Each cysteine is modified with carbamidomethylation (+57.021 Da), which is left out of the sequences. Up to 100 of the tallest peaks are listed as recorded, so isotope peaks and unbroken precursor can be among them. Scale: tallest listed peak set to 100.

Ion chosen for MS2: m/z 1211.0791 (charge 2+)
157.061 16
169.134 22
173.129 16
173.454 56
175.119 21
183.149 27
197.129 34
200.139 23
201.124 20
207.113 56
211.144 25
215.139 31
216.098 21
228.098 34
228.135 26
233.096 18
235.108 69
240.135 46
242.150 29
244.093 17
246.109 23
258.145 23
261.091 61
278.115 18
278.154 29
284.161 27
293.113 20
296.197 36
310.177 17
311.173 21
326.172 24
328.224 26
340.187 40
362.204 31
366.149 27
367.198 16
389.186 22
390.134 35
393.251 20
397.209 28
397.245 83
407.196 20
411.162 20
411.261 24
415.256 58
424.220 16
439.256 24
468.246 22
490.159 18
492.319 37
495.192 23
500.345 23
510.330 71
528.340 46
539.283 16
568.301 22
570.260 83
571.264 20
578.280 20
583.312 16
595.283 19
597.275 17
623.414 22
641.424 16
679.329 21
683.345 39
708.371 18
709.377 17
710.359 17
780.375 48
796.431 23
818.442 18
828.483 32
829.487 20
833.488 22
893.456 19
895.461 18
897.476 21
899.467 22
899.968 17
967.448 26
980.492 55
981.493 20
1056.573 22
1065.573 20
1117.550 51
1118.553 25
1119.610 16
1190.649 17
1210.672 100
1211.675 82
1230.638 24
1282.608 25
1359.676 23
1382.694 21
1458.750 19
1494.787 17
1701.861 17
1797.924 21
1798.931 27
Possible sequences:
#1 AYMEEPIEVELHSITTTDSQK (prob. 99%)
Error: +0.8 ppm
Explained intensity: 26%
Cleavages seen: 14 of 20
Source protein: Phosphoribosyl transferase domain protein (HMPREF0397_0144, D5RAA9)
Order not fixed by the main ion series: A1-Y2, P6-E8, T17-D18, S19-K21
Identified fragments: 362.20 = y3; 578.28 = y5; 679.33 = y6; 780.38 = y7; 893.46 = y8; 980.49 = y9; 1117.55 = y10; 1230.64 = y11; 1359.68 = y12; 1458.75 = y13; 1797.92 = y16; 899.47 = y16++; 235.11 = b2; 366.15 = b3; 495.19 = b4; 258.15 = y2-NH3; 207.11 = a2; 340.19 = int EPI; 390.13 = int MEE; 439.26 = int PIEV; 568.30 = int PIEVE; 899.97 = y16++ isotope; 981.49 = y9 isotope; 1118.55 = y10 isotope; 1798.93 = y16 isotope

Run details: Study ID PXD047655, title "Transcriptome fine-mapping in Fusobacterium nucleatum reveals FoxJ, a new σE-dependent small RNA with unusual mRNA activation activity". The sample originates from Fusobacterium nucleatum subsp. nucleatum ATCC 23726. Experimental condition: strain: ATCC 23726; material: cells; genome: NZ_CP028109.1. Digested with trypsin. Instrument: Orbitrap Fusion, HCD.